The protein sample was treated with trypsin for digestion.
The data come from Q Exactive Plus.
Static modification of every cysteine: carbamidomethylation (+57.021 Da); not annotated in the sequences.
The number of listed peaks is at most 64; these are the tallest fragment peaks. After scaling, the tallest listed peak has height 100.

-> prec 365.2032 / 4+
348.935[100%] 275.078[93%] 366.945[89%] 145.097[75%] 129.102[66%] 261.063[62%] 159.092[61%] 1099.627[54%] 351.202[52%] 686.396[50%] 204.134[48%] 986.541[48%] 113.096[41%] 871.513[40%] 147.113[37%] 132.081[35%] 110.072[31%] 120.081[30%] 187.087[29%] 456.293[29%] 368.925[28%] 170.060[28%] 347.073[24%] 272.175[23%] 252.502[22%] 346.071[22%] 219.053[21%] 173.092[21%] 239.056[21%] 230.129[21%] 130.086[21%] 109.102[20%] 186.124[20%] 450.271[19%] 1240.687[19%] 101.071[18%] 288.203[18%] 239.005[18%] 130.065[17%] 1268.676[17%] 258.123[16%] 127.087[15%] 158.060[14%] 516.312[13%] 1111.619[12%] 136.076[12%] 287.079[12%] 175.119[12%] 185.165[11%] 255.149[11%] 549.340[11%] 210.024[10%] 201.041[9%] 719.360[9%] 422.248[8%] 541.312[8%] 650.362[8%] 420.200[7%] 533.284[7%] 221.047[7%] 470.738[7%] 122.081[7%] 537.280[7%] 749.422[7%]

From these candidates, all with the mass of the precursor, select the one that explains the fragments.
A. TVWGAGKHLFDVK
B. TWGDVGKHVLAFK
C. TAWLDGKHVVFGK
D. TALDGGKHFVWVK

TAWLDGKHVVFGK (C).

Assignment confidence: secure, 99%
Ion assignments:
  145.097 a2
  129.102 y1-H2O
  159.092 imm. W
  1099.627 y10
  351.202 y3
  686.396 y6
  204.134 y2
  986.541 y9
  871.513 y8
  147.113 y1
  110.072 imm. H
  120.081 imm. F
  173.092 b2
  130.086 y1-NH3
  186.124 y2-H2O
  450.271 y4
  1268.676 y11-NH3
  549.340 y5
  422.248 internal GKHV
  541.312 y10-H2O²⁺